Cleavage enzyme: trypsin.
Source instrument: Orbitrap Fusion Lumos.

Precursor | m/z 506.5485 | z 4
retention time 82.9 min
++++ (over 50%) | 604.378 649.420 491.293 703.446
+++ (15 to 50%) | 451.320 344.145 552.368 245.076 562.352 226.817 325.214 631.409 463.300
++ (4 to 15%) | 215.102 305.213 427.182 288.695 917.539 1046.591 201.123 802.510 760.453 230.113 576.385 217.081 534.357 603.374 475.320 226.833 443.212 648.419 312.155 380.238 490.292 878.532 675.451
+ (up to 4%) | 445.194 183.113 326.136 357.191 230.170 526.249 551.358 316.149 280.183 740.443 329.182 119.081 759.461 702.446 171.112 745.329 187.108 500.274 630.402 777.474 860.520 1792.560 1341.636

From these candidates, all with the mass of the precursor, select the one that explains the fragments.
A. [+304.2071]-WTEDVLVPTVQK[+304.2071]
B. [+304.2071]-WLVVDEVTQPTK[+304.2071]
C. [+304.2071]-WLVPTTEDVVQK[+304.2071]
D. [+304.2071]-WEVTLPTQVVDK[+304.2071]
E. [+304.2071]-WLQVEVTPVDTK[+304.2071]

The answer is B, [+304.2071]-WLVVDEVTQPTK[+304.2071].

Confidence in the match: 99%
Assignments:
451.320	y1
552.368	y2
649.420	y3
325.214	y3^2
777.474	y4
878.532	y5
491.293	b1
604.378	b2
703.446	b3
802.510	b4
917.539	b5
1046.591	b6
534.357	y2-H2O
631.409	y3-H2O
759.461	y4-H2O
760.453	y4-NH3
380.238	y4-H2O^2
860.520	y5-H2O
463.300	a1
576.385	a2
675.451	a3
183.113	int(VT-H2O)
187.108	int(VD-CO)
201.123	int(VT)
215.102	int(VD)
217.081	int(DE-CO)
230.113	int(TQ)
245.076	int(DE)
326.136	int(VDE-H2O)
329.182	int(VTQ)
344.145	int(VDE)
443.212	int(VVDE)
445.194	int(DEVT)
305.213	tag ion